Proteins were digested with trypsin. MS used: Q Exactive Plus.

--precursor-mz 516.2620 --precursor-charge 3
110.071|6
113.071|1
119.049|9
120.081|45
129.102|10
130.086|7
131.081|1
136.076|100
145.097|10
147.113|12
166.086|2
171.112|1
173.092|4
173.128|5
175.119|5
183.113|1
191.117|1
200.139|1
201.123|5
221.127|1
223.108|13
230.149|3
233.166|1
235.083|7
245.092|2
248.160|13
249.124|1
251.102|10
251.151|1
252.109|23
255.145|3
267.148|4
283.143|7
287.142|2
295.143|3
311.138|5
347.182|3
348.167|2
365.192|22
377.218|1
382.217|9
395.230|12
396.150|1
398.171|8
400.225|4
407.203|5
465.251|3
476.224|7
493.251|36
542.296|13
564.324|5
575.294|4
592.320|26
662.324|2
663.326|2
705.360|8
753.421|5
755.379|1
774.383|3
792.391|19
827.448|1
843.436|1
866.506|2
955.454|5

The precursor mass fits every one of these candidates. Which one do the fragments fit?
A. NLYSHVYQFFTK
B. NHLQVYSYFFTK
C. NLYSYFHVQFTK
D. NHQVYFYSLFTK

The answer is NHLQVYSYFFTK, option B. b and y ions matched in the spectrum: 4 for A, 12 for B, 3 for C and 4 for D.

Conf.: confident
Peak annotations:
110.071	Imm-H
120.081	Imm-F
129.102	y1-H2O
130.086	y1-NH3
136.076	Imm-Y
147.113	y1
221.127	int FT-CO
223.108	int YS-CO
230.149	y2-H2O
235.083	b2-NH3
248.160	y2
249.124	int FT
251.102	int YS
251.151	int HL
252.109	b2
267.148	int FF-CO
283.143	int YF-CO
295.143	int FF
311.138	int YF
347.182	b3-H2O
348.167	b3-NH3
365.192	b3
377.218	y3-H2O
395.230	y3
398.171	int SYF
476.224	b4-NH3
493.251	b4
542.296	y4
564.324	a5
575.294	b5-NH3
592.320	b5
705.360	y5
755.379	b6
774.383	y6-H2O
792.391	y6
955.454	y7